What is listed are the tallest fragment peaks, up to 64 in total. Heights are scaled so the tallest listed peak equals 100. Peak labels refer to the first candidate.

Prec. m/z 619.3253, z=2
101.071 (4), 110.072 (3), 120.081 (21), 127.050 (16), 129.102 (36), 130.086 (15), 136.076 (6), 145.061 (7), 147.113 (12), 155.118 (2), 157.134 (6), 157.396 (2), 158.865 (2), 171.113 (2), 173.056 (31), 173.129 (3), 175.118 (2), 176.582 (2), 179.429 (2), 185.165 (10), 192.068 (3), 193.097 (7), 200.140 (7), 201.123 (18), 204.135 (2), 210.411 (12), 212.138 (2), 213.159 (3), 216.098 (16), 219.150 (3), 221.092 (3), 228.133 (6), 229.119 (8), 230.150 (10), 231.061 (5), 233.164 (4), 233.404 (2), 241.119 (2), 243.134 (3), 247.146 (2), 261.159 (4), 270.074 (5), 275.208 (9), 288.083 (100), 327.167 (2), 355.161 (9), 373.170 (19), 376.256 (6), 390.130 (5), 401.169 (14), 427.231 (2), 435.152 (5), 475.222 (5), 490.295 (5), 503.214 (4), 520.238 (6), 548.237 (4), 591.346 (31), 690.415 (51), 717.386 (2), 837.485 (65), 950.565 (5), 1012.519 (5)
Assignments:
147.113,y1
275.208,y2
376.256,y3
490.295,y4
591.346,y5
690.415,y6
837.485,y7
950.565,y8
173.056,b2
288.083,b3
401.169,b4
548.237,b5
129.102,y1-H2O
130.086,y1-NH3
270.074,b3-H2O
145.061,a2
373.170,a4
520.238,a5
173.129,VT-CO internal
201.123,VT internal
212.138,TK-H2O internal
216.098,TN internal
219.150,FV-CO internal
229.119,DL internal
230.150,TK internal
231.061,DD internal
233.164,LF-CO internal
247.146,FV internal
261.159,LF internal
120.081,immonium F
ID: GDDLFVTNTKK
Match probability: 99%
Other possibilities: none found
Elemental formula: C54H88N14O19
Calculated monoisotopic mass: 1236.6350 Da
Precursor error: +0.8 ppm
Explained intensity: 77%
Bonds covered: 9 of 10
Organism: Bacillus subtilis
Cleavage: one end was not made by the enzyme
Residues the ladder does not order: G1-D2

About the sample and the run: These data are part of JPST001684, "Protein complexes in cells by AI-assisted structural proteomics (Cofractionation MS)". Sample species: Bacillus subtilis subsp. subtilis str. 168. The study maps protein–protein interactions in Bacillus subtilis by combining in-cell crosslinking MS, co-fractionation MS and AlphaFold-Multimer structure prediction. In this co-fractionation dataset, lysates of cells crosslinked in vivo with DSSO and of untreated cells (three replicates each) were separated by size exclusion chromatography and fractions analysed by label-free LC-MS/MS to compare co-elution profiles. Sample details: strain: 168. The proteins underwent trypsin digestion. Run on Q Exactive.